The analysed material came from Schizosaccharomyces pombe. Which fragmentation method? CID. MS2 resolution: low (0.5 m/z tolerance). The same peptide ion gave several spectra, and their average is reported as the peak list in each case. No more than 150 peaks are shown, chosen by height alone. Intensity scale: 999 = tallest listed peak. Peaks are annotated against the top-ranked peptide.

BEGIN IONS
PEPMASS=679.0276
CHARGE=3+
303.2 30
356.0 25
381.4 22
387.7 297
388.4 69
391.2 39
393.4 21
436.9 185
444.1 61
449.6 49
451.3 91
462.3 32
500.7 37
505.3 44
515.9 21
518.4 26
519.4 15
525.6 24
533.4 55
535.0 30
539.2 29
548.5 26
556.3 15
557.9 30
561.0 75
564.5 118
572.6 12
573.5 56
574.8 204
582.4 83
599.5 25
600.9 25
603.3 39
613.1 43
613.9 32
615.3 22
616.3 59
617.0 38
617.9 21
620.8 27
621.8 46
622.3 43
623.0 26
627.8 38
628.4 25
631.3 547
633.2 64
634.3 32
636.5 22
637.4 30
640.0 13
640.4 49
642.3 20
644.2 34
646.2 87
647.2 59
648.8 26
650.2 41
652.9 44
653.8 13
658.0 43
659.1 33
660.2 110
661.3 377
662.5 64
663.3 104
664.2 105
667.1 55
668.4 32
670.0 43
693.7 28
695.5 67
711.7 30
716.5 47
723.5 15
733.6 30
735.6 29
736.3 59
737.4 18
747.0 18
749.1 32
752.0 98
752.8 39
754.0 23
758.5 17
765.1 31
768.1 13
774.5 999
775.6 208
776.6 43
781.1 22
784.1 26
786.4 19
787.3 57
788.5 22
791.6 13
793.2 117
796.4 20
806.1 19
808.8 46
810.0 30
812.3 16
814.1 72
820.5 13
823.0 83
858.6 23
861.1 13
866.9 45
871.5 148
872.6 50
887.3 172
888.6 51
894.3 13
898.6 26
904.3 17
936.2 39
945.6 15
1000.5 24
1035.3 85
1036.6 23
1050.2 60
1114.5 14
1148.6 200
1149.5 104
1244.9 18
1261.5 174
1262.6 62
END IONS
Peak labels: 387.7 y6++ | 391.2 b4 | 451.3 y3 | 564.5 y9++ or y4 | 574.8 b11++ | 631.3 b12++ | 646.2 b7 | 660.2 y5-NH3 | 752.0 y12++ | 774.5 y6 | 775.6 y6 M+1 | 793.2 b8 | 823.0 y14++ | 887.3 y7 | 1000.5 y8 | 1035.3 b10 | 1148.6 b11 | 1149.5 b11 M+1 | 1261.5 b12 | 1262.6 b12 M+1
Candidate sequences:
1. DFGAAALFNQILPLLM(ox)ER (99%)
Formula: C93H147N23O26S
Organism: Schizosaccharomyces pombe
Residues the ladder does not order: D1-A4, N9-Q10, P13-L15, M16-R18